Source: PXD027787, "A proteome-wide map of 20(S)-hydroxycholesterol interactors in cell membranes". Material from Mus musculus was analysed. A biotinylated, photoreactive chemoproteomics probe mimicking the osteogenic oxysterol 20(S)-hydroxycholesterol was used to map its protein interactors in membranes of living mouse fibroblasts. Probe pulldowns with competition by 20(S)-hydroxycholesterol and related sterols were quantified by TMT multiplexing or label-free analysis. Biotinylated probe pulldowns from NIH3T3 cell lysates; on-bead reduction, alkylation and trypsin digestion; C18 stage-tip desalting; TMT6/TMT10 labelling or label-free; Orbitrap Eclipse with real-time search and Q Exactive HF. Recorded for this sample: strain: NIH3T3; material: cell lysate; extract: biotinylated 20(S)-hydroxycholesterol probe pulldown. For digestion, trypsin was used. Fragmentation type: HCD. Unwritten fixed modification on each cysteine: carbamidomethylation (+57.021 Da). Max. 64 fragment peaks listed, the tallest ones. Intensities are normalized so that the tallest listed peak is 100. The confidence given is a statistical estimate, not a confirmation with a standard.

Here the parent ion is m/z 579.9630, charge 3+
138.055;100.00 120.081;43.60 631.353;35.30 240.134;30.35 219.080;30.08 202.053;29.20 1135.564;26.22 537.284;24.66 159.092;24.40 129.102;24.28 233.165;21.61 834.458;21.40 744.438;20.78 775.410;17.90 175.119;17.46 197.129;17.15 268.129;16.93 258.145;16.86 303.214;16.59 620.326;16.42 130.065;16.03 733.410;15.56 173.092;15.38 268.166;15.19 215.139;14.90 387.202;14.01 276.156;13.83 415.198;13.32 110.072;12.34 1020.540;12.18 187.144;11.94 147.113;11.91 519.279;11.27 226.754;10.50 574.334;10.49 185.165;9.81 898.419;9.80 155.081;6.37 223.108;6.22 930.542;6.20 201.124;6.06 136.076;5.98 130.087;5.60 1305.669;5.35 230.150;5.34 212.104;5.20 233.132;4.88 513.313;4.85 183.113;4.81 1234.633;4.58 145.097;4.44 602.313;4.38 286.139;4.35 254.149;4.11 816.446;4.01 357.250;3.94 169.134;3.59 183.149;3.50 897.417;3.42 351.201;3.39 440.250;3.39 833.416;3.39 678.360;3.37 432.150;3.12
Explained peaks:
y1 147.113
y2 276.156
y4 519.279
y5 620.326
y6 733.410
y7 834.458
y8 1020.540
y9 1135.564
y10 1234.633
y11 1305.669
b2 219.080
y1-H2O 129.102
y1-NH3 130.087
y2-H2O 258.145
y5-H2O 602.313
y7-H2O 816.446
b2-CH4SO 155.081
b3-CH4SO 268.166
b4-H2O 415.198
b5-CH4SO 440.250
internal AVD 286.139
imm. W 159.092
Best match: AM(+15.99)LTAVDWTLTKDEK
Conf.: high, 99%
Modifications: oxidation on M2; Molecular formula: C76H124N18O26S; Calculated monoisotopic mass: 1736.8655 Da; Error: +1.0 ppm; Bonds covered: 11 of 14; Measured neutral mass: 1736.867 Da; Residues whose order the peaks leave open: A1-M2, L3-T4, K12-D13